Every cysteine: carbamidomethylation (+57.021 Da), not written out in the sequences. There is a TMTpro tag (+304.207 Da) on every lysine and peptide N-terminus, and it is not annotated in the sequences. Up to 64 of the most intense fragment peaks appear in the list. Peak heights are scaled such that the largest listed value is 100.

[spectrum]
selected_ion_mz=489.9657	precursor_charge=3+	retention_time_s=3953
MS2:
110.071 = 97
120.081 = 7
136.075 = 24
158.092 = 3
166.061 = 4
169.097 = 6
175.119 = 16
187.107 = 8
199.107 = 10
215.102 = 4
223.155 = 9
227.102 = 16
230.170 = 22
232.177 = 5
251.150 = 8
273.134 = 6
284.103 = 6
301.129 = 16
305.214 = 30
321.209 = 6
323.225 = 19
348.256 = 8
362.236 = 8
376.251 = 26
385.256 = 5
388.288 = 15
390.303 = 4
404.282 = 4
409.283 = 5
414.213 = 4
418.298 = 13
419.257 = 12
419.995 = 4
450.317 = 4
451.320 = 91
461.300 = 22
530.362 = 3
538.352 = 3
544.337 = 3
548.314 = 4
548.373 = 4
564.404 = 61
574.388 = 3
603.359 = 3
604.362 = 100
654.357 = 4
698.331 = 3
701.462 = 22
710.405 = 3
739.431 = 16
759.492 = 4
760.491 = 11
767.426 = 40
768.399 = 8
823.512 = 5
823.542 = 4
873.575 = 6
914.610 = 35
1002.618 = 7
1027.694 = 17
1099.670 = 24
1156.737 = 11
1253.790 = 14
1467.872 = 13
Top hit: AIDYHLK - 0.95
Elemental formula: C56[13C]14H112N12[15N]4O17 | Intensity explained: 58% | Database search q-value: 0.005 | Protein: G-protein-signaling modulator 2 (Gpsm2, Q8VDU0) | Position in protein: 301-307 | Species: Mus musculus | Precursor neutral mass: 1466.875 Da | Order not fixed by the main ion series: I2-D3
Matched peaks: 451.320 [y1], 564.404 [y2], 701.462 [y3], 376.251 [b1], 604.362 [b3], 767.426 [b4], 348.256 [a1], 739.431 [a4], 1467.872 [precursor], 223.155 [internal-HL-CO], 251.150 [internal-HL], 273.134 [internal-YH-CO], 301.129 [internal-YH], 414.213 [internal-YHL], 110.071 [Imm-H], 136.075 [Imm-Y], 305.214 [tag ion]

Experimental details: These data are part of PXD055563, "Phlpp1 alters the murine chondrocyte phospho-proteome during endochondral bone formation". The sample is from Mus musculus. Conditions of this sample: material: chondrocytes; extract: total protein (unenriched); fraction: 10. The peptides come from proteins digested with trypsin. Recorded on Orbitrap Fusion Lumos.